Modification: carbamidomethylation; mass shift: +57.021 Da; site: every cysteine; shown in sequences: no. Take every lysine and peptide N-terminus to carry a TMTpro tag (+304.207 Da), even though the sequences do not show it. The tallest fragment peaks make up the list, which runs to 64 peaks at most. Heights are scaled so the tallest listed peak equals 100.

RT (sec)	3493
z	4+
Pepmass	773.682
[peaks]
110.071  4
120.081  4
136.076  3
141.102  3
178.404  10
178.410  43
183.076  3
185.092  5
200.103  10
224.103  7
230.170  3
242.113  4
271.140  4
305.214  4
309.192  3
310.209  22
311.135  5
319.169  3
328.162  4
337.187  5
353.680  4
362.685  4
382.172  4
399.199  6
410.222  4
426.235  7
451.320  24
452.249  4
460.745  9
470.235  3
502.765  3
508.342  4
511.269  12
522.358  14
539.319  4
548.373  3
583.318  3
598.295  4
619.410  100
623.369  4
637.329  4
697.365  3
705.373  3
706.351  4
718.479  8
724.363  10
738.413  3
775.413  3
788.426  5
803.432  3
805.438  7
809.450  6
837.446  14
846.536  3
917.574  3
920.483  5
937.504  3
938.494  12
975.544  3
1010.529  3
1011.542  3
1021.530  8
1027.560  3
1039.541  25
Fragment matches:
200.103	internal AQ
224.103	internal PGS-H2O
242.113	internal PGS
271.140	internal AQA
305.214	cleaved tag
310.209	y3^2+
328.162	internal QAQ
399.199	internal AQAQ
426.235	internal PGSIA
451.320	y1
452.249	b1
522.358	y2
539.319	internal PGSIAL
619.410	y3
637.329	b3
706.351	b4-H2O
718.479	y4
724.363	b4
809.450	a5
837.446	b5
846.536	y5
917.574	y6
920.483	b6-H2O
938.494	b6
975.544	b7-CH4SO
1011.542	a7
1021.530	b7-H2O
1039.541	b7
Putative IDs:
- M(ox)QGSITTPGSIALAQAQAQAQVPAK (prob. 99%)
Modified residues: oxidation on M1 | Chemical formula: C121[13C]14H229N33[15N]4O42S | Calculated mass: 3090.6993 Da | Share of listed intensity explained: 63% | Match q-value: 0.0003 | From protein: CCR4-NOT transcription complex subunit 1 (CNOT1, A5YKK6) | Location: 1005-1029 | Organism: Homo sapiens | Residues whose order the peaks leave open: Q2-G3, P8-Q19

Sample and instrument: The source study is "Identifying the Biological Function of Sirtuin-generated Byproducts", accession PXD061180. The sample was prepared from Homo sapiens. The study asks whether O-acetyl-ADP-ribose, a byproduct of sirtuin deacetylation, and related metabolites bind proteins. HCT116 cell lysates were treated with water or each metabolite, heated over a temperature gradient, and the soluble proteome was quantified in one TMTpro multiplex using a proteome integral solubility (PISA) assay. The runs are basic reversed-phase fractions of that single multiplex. Sample conditions: strain: HCT116; material: cell lysate; extract: soluble fraction after 48-58 °C heat gradient; multiplexed treatments: water control, O-acetyl-ADP-ribose, ADP-ribose, nicotinamide, NAD, AMP (1 mM each). The protease here was trypsin. Fragmentation: HCD; instrument: Orbitrap Fusion Lumos.